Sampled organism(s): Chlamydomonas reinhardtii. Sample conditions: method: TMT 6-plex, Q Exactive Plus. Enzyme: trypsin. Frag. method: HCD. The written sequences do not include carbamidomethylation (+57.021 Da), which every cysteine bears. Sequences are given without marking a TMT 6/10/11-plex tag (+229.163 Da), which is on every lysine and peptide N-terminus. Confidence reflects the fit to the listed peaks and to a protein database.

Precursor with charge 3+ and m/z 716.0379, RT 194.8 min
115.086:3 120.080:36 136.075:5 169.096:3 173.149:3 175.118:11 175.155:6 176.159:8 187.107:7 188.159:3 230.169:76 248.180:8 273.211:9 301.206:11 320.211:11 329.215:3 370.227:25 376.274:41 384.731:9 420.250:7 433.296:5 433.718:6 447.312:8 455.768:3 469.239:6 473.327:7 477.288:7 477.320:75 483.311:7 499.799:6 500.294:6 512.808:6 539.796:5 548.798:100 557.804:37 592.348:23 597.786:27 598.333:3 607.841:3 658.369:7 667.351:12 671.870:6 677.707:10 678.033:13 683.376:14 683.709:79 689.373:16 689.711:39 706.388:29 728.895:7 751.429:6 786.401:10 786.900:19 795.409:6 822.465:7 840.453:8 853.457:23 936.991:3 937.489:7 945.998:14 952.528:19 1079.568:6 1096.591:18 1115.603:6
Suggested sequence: AS[+79.9663]LREAAADVFNDTK, 99%
Precursor error: +2.1 ppm; Matched intensity: 59%; Protein: Flagellar associated protein (CHLRE_09g387689v5, A0A2K3DDV4); Protein positions: 11-25; Species: Chlamydomonas reinhardtii
Peak identities: imm. F at 120.080, tag ion at 230.169, a_1 at 273.211, b_1 at 301.206, b_4-H3PO4(2+) at 320.211, b_2-H3PO4 at 370.227, y_1 at 376.274, b_5-H3PO4(2+) at 384.731, b_6-H3PO4(2+) at 420.250, b_5(2+) at 433.718, b_7-H3PO4(2+) at 455.768, b_6(2+) at 469.239, y_2 at 477.320, b_3-H3PO4 at 483.311, b_9-H3PO4(2+) at 548.798, y_3 at 592.348, b_9(2+) at 597.786, b_10-H3PO4(2+) at 598.333, b_11-H3PO4(2+) at 671.870, parent-H3PO4(3+) at 683.376, y_4 at 706.388, b_13-H3PO4(2+) at 786.401, y_5 at 853.457, y_6 at 952.528, b_9-H3PO4 at 1096.591